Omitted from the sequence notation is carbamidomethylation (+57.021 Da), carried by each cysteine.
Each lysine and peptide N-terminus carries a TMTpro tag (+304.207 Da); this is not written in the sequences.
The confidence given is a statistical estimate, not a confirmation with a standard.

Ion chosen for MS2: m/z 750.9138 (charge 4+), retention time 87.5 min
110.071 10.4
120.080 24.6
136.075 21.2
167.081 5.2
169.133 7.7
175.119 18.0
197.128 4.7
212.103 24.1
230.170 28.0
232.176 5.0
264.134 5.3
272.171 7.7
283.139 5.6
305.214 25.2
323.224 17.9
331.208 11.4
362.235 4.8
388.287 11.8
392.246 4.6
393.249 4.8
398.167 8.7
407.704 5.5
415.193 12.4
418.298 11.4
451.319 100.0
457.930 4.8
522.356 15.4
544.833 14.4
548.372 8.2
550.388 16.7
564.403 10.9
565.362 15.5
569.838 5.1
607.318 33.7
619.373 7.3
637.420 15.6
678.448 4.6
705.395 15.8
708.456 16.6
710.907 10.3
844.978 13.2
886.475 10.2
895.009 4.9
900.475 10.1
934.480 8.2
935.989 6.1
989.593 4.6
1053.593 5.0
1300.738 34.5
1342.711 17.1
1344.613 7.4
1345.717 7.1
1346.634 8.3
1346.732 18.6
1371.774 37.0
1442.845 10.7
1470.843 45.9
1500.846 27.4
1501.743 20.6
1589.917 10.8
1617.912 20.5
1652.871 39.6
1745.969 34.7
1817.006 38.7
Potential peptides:
1. YSTKPDAVFAGAMPTM[+15.9949]ASVK - high, 95%
Modifications: oxidation on M16; Elemental formula: C116[13C]21H221N25[15N]6O38S2; Cleavages seen: 13 of 19; Protein: Protein C-mannosyl-transferase DPY19L1 (Dpy19l1, A6X919); Taxon: Mus musculus; Measured neutral mass: 2999.626 Da
Annotation: 451.319 is y1 | 1470.843 is b8 | 1817.006 is b12 | 1371.774 is b7 | 1745.969 is b11 | 1300.738 is b6 | 305.214 is whole tag | 120.080 is imm F | 136.075 is imm Y | 1617.912 is b9 | 550.388 is y2 | 708.456 is y4 | 637.420 is y3 | 544.833 is b4 2+ | 844.978 is b10 2+ | 1589.917 is a9 | 1442.845 is a8 | 1053.593 is y7 | 989.593 is y7-CH4SO

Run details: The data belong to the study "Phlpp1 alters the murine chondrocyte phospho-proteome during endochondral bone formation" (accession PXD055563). The material is from Mus musculus. Enzymatic digestion was performed using trypsin. Note that the instrument was Orbitrap Fusion Lumos.